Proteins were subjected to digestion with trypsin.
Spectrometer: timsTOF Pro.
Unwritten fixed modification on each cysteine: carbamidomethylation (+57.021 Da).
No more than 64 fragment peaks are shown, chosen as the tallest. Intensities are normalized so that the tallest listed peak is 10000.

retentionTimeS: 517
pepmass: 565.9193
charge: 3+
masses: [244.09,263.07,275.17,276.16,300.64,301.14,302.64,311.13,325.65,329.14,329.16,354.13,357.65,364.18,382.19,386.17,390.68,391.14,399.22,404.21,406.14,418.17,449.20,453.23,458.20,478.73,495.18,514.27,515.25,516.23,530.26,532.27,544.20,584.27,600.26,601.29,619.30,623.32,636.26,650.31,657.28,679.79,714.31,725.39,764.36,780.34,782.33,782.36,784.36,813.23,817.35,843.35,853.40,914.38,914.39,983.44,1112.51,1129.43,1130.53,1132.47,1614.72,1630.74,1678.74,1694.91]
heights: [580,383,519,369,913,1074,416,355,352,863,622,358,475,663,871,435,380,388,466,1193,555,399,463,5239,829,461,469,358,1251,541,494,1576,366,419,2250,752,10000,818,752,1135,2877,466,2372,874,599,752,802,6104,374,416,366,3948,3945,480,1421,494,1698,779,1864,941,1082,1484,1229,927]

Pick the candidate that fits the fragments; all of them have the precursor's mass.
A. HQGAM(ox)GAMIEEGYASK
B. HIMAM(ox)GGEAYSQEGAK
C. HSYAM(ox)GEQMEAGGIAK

The answer is B. Per candidate, the matched b and y ions number 0 for A, 16 for B and 0 for C.

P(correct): 99%
Peak annotations: y3 = 275.17; y4 = 404.21; y5 = 532.27; y6 = 619.30; y7 = 782.36; y8 = 853.40; b3 = 382.19; b4 = 453.23; b5 = 600.26; b5++ = 300.64; b6 = 657.28; b6++ = 329.14; b7 = 714.31; b7++ = 357.65; b8 = 843.35; b9 = 914.39; y5-H2O = 514.27; y5-NH3 = 515.25; y6-H2O = 601.29; y7-H2O = 764.36; b3-H2O = 364.18; b7-CH4SO = 650.31; int(GGE) = 244.09; int(QEGA) = 386.17